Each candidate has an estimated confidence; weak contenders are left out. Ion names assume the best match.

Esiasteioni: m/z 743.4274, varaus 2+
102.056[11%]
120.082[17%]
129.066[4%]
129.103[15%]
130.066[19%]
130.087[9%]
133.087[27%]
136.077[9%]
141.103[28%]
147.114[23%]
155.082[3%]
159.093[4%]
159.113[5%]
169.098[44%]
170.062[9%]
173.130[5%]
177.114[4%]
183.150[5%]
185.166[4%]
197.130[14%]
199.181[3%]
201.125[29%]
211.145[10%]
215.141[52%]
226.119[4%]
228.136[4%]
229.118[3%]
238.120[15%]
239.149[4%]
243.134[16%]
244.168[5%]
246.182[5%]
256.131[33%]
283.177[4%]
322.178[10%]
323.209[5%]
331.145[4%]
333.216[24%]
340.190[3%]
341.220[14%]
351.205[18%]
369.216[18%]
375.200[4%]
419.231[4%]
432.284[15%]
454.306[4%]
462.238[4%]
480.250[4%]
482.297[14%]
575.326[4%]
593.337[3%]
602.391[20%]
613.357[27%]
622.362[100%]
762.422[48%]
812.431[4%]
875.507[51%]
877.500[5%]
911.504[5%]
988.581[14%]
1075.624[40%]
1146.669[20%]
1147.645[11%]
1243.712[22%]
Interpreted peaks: 147.11 = y1; 246.18 = y2; 333.22 = y3; 432.28 = y4; 602.39 = y6; 762.42 = y7; 875.51 = y8; 1075.62 = y10; 1146.67 = y11; 1243.71 = y12; 622.36 = y12++; 243.13 = b2; 340.19 = b3; 129.10 = y1-H2O; 130.09 = y1-NH3; 613.36 = y12-H2O++; 322.18 = b3-H2O; 480.25 = b5-H2O; 593.34 = b6-H2O; 102.06 = a1; 215.14 = a2; 141.10 = int PA-CO; 169.10 = int PA; 173.13 = int SI-CO; 183.15 = int LP-CO; 201.13 = int SI; 211.15 = int LP; 238.12 = int PAS-H2O; 256.13 = int PAS; 331.15 = int LC[Carbamidomethyl]G; 369.22 = int LPAS; 482.30 = int PASIL
Matches: {"ELPASILC[Carbamidomethyl]GIVSVK": "99%"}
PTMs: carbamidomethylation on C8
Theoretical neutral mass: 1484.8273 Da
Error: +8.7 ppm
Intensity explained: 75%
Bonds covered: 10 of 13
Taxon: Homo sapiens
Neutral mass: 1484.840 Da
Order taken from the database: E1-L2, S5-I6, G9-I10

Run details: The sample was sourced from Homo sapiens. The sample: method: Q Exactive, LC-MS/MS. Acquired with HCD fragmentation.